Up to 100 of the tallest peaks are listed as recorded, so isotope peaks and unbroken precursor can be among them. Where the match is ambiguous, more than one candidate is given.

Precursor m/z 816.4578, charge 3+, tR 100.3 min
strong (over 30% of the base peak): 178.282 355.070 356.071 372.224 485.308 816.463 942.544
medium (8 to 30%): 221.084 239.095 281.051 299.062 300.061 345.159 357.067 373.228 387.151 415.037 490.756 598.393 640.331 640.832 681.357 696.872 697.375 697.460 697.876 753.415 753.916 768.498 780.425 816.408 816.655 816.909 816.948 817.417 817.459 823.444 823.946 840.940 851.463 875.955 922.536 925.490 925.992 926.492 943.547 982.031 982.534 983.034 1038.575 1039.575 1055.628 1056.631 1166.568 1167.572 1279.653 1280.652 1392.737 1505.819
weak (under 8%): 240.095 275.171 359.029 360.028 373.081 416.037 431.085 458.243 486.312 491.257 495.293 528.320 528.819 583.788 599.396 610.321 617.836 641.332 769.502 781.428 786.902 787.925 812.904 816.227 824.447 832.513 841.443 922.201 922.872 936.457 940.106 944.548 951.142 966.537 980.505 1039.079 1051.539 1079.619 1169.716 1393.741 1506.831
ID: VINRKSPIGESNPILGHHTHIK
Estimated confidence: low, 60%
Competing matches: none
Precursor neutral mass: 2446.352 Da
Annotated peaks: [(696.87, "b13^2"), (697.38, "b13^2 13C"), (697.88, "b13^2 13C2"), (753.42, "b14^2"), (753.92, "b14^2 13C"), (925.49, "y8-NH3"), (926.49, "y8-NH3 13C"), (1038.58, "y9-NH3"), (1039.58, "y9-NH3 13C"), (1392.74, "b13"), (1393.74, "b13 13C"), (1505.82, "b14"), (1506.83, "b14 13C")]

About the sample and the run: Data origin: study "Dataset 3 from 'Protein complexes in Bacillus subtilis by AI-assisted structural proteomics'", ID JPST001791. Sample from Bacillus subtilis subsp. subtilis str. 168. Sample conditions: strain: 168; material: cells, soluble proteome; treatment: in-cell crosslinking with DSSO; extract: crosslinked peptides enriched by cation exchange and size exclusion chromatography. Proteolytic enzyme: trypsin. Acquisition instrument: Orbitrap Fusion Lumos.